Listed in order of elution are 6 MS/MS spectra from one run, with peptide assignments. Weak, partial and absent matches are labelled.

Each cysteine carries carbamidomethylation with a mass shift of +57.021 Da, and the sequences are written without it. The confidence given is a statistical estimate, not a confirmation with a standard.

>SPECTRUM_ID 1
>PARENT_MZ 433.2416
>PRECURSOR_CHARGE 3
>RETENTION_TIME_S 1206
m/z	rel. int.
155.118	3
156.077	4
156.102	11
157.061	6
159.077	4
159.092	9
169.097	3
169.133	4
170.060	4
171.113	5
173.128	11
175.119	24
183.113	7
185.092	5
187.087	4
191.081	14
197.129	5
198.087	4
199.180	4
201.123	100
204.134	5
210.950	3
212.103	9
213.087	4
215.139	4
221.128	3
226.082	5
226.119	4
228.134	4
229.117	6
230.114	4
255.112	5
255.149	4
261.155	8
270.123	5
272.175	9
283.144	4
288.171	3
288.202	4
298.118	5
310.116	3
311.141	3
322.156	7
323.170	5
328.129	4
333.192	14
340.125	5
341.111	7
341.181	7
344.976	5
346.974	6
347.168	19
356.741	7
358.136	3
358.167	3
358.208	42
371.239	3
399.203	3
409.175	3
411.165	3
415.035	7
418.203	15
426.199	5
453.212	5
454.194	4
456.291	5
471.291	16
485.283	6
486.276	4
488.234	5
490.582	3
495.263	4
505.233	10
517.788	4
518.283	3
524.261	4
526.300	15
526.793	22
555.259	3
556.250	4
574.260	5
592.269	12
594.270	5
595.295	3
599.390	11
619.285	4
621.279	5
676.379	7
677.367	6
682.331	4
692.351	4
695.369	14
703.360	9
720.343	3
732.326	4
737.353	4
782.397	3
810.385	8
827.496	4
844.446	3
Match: DIQNDIKIPNK
Probability correct: 95%
Modified residues: none
Elemental formula: C56H96N16O19
Precursor error: -0.6 ppm
Share of listed intensity explained: 34%
Residues the ladder does not order: D1-I2, Q3-N4, N10-K11
What each peak is: 201.123 (a2); 358.208 (y3); 526.793 (y9-NH3^2); 471.291 (y4); 526.300 (y9-H2O^2); 599.390 (y5); 261.155 (y2); 356.741 (y6^2); 341.181 (y3-NH3); 229.117 (b2); 453.212 (b4-H2O); 827.496 (y7); 454.194 (b4-NH3); 358.136 (internal-QND)

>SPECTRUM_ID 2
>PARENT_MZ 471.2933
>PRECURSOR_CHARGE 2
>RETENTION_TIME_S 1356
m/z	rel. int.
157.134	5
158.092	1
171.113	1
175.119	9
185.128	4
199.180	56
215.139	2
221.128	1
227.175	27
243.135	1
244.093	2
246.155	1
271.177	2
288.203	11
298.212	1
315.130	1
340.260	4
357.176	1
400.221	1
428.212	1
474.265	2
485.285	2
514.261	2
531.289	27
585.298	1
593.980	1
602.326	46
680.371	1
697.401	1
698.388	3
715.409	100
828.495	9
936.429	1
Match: LLLGEAIGR
Probability correct: 75%
What each peak is: 715.409 (y7); 199.180 (a2); 602.326 (y6); 227.175 (b2); 828.495 (y8); 175.119 (y1); 157.134 (internal-AI-CO); 185.128 (internal-AI); 340.260 (b3); 698.388 (y7-NH3); 585.298 (y6-NH3); 158.092 (y1-NH3); 171.113 (internal-LG); 697.401 (y7-H2O)

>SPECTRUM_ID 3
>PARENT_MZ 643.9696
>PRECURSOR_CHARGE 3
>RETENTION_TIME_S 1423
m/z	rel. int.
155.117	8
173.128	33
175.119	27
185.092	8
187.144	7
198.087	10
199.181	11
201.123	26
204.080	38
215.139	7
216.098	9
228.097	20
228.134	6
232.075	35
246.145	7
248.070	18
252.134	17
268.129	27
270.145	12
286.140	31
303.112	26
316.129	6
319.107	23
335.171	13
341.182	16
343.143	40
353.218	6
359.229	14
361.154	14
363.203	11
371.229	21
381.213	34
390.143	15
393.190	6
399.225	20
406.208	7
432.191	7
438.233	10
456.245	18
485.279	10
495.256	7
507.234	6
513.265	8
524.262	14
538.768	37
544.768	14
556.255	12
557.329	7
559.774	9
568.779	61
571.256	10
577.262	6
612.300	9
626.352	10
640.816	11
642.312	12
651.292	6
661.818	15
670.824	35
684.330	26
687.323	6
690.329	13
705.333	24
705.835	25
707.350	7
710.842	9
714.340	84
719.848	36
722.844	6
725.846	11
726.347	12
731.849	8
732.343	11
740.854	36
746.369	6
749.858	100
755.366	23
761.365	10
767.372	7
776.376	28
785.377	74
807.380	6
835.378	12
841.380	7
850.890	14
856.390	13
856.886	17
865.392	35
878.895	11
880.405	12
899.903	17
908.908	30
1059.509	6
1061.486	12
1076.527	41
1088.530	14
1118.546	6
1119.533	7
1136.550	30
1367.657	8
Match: no peptide assigned

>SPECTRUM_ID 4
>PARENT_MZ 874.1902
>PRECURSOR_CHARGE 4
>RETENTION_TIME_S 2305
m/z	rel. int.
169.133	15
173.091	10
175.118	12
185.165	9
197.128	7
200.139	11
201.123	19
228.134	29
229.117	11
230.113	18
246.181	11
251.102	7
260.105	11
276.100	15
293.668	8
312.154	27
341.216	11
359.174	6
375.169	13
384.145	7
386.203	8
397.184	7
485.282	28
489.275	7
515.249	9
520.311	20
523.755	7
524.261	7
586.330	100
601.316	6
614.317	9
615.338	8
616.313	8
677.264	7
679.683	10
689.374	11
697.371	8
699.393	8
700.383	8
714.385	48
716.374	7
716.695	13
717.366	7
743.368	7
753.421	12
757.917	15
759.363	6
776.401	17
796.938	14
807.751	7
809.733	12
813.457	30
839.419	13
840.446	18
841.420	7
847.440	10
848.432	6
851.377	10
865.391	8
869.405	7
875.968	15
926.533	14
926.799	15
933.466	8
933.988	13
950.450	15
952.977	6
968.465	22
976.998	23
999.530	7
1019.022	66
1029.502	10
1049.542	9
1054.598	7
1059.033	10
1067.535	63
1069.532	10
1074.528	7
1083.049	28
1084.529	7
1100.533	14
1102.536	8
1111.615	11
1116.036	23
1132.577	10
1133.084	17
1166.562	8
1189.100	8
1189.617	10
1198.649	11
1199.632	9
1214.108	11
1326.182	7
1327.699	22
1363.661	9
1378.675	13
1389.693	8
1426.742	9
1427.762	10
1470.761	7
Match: DLLSSDHTVVPVDYSDASSGFDNSTNKGIIIVK
Probability correct: 90%
Modified residues: none
Elemental formula: C152H241N39O55
Precursor error: +1.6 ppm
Share of listed intensity explained: 25%
Residues the ladder does not order: D1-L2, L3-T8, P11-V12, G20-I31, V32-K33
What each peak is: 1067.535 (b10); 312.154 (internal-PVD); 1116.036 (y21^2); 976.998 (y19^2); 968.465 (b9); 201.123 (a2); 840.446 (y16^2); 950.450 (b9-H2O); 875.968 (y17^2); 796.938 (y15^2); 1378.675 (b13); 753.421 (y14^2); 809.733 (y23^3); 246.181 (y2); 229.117 (b2); 1214.108 (y23^2); 851.377 (b8-H2O); 1049.542 (b10-H2O); 933.466 (y18^2); 869.405 (b8)

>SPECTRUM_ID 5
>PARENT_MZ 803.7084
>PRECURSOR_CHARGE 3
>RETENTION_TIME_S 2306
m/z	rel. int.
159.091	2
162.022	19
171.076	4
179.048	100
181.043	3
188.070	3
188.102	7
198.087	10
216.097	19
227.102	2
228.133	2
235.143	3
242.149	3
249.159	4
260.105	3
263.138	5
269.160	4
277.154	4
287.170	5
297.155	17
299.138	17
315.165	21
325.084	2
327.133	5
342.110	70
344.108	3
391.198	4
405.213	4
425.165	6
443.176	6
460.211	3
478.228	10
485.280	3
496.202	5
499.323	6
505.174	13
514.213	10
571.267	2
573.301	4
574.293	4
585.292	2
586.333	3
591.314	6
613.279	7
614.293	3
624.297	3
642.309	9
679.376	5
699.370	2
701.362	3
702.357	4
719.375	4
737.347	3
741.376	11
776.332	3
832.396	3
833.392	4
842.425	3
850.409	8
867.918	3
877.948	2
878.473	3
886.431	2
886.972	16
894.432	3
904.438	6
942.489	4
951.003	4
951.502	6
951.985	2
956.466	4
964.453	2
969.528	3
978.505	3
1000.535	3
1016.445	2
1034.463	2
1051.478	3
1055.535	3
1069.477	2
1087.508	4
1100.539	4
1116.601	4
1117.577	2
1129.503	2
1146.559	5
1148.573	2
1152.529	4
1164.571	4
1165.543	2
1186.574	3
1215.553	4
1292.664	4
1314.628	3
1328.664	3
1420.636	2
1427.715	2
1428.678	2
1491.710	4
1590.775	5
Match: unidentified

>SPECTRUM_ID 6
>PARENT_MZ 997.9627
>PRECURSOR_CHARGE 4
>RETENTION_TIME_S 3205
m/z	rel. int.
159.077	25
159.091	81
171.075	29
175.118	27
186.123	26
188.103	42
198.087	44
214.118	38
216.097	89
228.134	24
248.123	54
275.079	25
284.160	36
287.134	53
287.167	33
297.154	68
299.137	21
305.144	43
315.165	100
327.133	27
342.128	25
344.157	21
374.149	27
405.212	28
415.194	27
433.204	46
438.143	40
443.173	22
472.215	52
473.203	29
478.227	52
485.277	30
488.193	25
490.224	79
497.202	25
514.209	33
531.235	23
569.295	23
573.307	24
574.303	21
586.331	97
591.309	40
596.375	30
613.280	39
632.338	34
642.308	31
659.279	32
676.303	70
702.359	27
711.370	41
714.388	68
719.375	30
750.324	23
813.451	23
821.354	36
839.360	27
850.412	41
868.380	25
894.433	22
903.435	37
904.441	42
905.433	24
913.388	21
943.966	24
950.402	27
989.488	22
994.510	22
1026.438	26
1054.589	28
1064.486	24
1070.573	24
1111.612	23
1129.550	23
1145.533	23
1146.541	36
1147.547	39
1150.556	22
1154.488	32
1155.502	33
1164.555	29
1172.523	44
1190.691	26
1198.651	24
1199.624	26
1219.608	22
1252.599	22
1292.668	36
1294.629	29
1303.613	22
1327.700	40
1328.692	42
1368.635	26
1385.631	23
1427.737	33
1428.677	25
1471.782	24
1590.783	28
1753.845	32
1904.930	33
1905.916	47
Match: not identified

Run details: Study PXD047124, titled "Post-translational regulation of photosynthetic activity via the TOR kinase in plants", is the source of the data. Source organism: Nicotiana benthamiana. Conditions of this sample: material: leaf; treatment: AZD-8055 (TOR inhibitor); dose: 10 µM. The protease used was trypsin. Instrument: Q Exactive, HCD.